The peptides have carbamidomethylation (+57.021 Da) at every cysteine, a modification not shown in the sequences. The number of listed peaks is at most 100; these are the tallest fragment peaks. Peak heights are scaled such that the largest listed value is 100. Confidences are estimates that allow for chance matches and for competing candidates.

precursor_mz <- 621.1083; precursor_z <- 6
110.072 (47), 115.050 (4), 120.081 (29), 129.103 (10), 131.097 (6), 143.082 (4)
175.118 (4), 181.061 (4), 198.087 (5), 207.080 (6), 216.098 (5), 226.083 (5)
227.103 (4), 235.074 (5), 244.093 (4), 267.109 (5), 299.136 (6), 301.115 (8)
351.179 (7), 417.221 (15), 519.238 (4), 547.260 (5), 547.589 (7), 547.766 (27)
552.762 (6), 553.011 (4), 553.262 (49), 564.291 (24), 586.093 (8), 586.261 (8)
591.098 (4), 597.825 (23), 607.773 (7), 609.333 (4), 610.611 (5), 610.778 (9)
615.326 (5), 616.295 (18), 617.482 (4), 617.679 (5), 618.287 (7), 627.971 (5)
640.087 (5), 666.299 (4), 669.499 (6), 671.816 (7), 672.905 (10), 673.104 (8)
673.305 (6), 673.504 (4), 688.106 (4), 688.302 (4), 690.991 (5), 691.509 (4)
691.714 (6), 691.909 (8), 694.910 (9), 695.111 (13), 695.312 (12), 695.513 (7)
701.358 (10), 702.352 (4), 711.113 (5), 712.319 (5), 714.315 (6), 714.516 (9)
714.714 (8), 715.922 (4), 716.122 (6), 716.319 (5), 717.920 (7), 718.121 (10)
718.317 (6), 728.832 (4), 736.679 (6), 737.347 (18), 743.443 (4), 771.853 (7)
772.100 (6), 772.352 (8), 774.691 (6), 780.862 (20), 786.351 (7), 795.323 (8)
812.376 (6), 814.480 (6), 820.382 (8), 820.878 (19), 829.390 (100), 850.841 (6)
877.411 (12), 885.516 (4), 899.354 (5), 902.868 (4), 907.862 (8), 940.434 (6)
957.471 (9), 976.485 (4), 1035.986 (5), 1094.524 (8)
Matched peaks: 553.262 is y13+++, 110.072 is Imm-H, 120.081 is Imm-F, 547.766 is y8++, 564.291 is y4, 780.862 is y12++, 820.878 is y13-NH3++, 616.295 is y9++, 737.347 is y11++, 417.221 is y3, 877.411 is y14-NH3++, 957.471 is y7, 1094.524 is y8, 772.352 is y12-NH3++, 301.115 is internal GDQ, 820.382 is y13-H2O++, 771.853 is y12-H2O++, 351.179 is y5++, 671.816 is y10-NH3++, 812.376 is y6-NH3, 207.080 is a2, 736.679 is y18+++, 940.434 is y7-NH3, 774.691 is y19+++, 299.136 is b3-CH4SO, 235.074 is b2, 267.109 is internal EH, 690.991 is y17+++, 198.087 is internal SQ-H2O, 1035.986 is y17++, 547.260 is y4-NH3, 216.098 is internal SQ, 728.832 is y11-NH3++, 244.093 is internal DQ, 175.118 is y1
Putative peptide: M(ox)SQFEHESNFFNHGDQLPSNQHHQQHFQNR
Assignment confidence: high, 99%
Modifications: oxidation on M1
Formula: C159H221N53O51S
Monoisotopic mass: 3720.6050 Da
Error: +0.3 ppm
Measured neutral mass: 3720.606 Da

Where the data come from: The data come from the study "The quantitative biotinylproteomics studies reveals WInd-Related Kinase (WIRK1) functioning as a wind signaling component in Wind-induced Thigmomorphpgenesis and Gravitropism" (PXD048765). The specimen is from Arabidopsis thaliana. Sample conditions: material: aerial parts; treatment: wind 4 m/s for 5 min; genotype: MKK2-TurboID transgenic. Instrument of acquisition: Orbitrap Fusion Lumos.